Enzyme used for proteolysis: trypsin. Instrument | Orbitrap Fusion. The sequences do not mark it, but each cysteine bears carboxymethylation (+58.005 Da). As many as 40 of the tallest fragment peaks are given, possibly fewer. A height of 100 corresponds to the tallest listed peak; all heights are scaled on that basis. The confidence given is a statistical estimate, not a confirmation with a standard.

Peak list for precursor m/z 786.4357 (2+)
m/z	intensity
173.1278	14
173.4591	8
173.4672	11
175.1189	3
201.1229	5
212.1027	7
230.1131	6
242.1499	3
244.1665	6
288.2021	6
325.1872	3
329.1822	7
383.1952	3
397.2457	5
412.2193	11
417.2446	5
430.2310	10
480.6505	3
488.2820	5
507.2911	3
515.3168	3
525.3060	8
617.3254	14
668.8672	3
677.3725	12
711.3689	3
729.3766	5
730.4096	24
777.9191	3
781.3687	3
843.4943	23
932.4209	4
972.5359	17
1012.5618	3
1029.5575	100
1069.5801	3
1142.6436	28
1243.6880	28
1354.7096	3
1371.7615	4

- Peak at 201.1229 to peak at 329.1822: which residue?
  The two peaks differ by 128.0593; this matches glutamine (Q), residue mass 128.0586.

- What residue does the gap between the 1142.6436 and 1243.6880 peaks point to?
  Observed difference: 101.0444. Matching residue: threonine (T). Residue mass: 101.0477.

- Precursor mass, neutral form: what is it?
  1570.857 Da [(m/z − 1.00728) × 2].

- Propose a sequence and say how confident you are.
  1. SLQTLGEIIEAELR [0.99]

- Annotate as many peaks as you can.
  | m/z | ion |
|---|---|
| 173.1278 | a2 |
| 175.1189 | y1 |
| 201.1229 | b2 |
| 212.1027 | internal-QT-H2O |
| 230.1131 | internal-QT |
| 242.1499 | internal-LQ |
| 288.2021 | y2 |
| 329.1822 | b3 |
| 412.2193 | b4-H2O |
| 417.2446 | y3 |
| 430.2310 | b4 |
| 488.2820 | y4 |
| 525.3060 | b5-H2O |
| 617.3254 | y5 |
| 677.3725 | y12-H2O++ |
| 711.3689 | b7-H2O |
| 729.3766 | b7 |
| 730.4096 | y6 |
| 777.9191 | precursor-NH3++ |
| 843.4943 | y7 |
| 972.5359 | y8 |
| 1029.5575 | y9 |
| 1142.6436 | y10 |
| 1243.6880 | y11 |
| 1354.7096 | y12-NH3 |

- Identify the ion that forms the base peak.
  The peak at m/z 1029.5575 comes from y9, that is, the last 9 residues (GEIIEAELR), charge 1+.

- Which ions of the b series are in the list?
  b2, b3, b4 and b7.

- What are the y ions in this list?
  y1, y2, y3, y4, y5, y6, y7, y8, y9, y10 and y11.

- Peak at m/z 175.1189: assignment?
  m/z 175.1189 is y1: the last residue (R), charge 1+.